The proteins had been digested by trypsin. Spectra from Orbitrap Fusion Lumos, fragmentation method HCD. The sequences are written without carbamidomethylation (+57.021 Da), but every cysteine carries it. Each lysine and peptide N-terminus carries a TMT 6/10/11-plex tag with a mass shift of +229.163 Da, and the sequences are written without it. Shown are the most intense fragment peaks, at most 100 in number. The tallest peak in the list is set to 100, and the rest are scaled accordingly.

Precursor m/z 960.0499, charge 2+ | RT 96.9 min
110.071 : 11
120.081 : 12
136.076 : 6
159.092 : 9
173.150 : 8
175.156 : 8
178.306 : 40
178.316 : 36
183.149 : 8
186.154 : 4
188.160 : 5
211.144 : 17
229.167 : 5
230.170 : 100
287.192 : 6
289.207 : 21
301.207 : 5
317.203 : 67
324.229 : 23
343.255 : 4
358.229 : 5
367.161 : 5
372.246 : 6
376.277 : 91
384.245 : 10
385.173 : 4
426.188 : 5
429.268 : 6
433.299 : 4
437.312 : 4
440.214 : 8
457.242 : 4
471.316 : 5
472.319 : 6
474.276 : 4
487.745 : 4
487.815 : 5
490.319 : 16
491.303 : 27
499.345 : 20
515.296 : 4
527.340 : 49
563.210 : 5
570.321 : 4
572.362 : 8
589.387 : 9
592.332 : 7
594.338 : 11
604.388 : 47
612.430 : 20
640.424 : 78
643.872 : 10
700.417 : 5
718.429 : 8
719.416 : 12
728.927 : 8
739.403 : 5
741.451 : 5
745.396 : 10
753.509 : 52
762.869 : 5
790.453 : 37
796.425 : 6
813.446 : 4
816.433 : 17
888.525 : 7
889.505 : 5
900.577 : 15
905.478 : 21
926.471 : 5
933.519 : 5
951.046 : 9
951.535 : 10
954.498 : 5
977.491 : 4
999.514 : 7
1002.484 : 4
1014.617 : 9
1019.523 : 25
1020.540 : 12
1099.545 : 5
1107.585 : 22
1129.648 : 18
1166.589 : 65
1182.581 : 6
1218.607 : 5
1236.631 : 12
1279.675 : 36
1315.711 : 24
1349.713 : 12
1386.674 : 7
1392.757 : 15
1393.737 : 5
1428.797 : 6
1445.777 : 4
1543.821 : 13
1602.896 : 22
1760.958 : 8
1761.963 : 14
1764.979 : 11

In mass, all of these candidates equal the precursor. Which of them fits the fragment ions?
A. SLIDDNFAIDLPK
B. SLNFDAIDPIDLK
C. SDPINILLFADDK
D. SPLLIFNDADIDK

D - SPLLIFNDADIDK. Series b and y, matched ions: 5 for A, 7 for B, 6 for C and 21 for D.

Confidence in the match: 99%
Peak annotations:
* 120.081 = immonium F
* 183.149 = PL-CO internal
* 211.144 = PL internal
* 230.170 = intact tag
* 289.207 = a1
* 317.203 = b1
* 324.229 = PLL internal
* 376.277 = y1
* 437.312 = PLLI internal
* 474.276 = y2-NH3
* 491.303 = y2
* 499.345 = a3
* 527.340 = b3
* 604.388 = y3
* 612.430 = a4
* 640.424 = b4
* 719.416 = y4
* 753.509 = b5
* 790.453 = y5
* 900.577 = b6
* 905.478 = y6
* 951.046 = prec-H2O^2+
* 951.535 = prec-NH3^2+
* 1014.617 = b7
* 1019.523 = y7
* 1129.648 = b8
* 1166.589 = y8
* 1279.675 = y9
* 1315.711 = b10
* 1392.757 = y10
* 1428.797 = b11
* 1543.821 = b12
* 1602.896 = y12